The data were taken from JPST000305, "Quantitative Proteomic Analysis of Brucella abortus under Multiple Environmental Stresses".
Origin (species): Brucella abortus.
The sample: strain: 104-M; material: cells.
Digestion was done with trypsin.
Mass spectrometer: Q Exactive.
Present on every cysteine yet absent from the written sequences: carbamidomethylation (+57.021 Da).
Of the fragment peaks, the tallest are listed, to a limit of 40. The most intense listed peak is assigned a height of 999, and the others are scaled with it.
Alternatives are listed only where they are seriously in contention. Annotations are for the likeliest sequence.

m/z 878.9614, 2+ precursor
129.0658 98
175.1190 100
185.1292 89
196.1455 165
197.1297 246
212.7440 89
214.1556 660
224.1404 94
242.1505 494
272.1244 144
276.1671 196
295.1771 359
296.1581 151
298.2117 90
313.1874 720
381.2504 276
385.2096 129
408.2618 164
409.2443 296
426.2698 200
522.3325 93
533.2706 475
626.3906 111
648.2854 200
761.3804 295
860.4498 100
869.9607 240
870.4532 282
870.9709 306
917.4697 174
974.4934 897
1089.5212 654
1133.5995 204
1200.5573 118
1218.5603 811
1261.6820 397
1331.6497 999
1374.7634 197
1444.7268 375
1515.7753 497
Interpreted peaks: 1331.6497 y12 | 974.4934 y9 | 1218.5603 y11 | 313.1874 b3 | 214.1556 a2 | 1089.5212 y10 | 1515.7753 y14 | 242.1505 b2 | 533.2706 y4 | 1444.7268 y13 | 295.1771 b3-H2O | 409.2443 b4-NH3 | 761.3804 y6 | 870.4532 precursor-NH3++ | 869.9607 precursor-H2O++ | 426.2698 b4 | 276.1671 y2 | 917.4697 y8 | 408.2618 b4-H2O | 296.1581 b3-NH3 | 385.2096 int(GVID) | 1200.5573 y11-H2O | 860.4498 y7 | 175.1190 y1 | 224.1404 b2-H2O | 522.3325 b5-NH3 | 298.2117 int(IAI) | 185.1292 int(IA)
Call: QIAILEDGGVIDQETR
ID confidence: 0.99
Chemical formula: C74H125N21O28
Calculated mass: 1755.9003 Da
Precursor mass error: +4.5 ppm
Bond coverage: 12 of 15
Protein: Aspartyl/glutamyl-tRNA(Asn/Gln) amidotransferase subunit B (gatB, Q57DK8)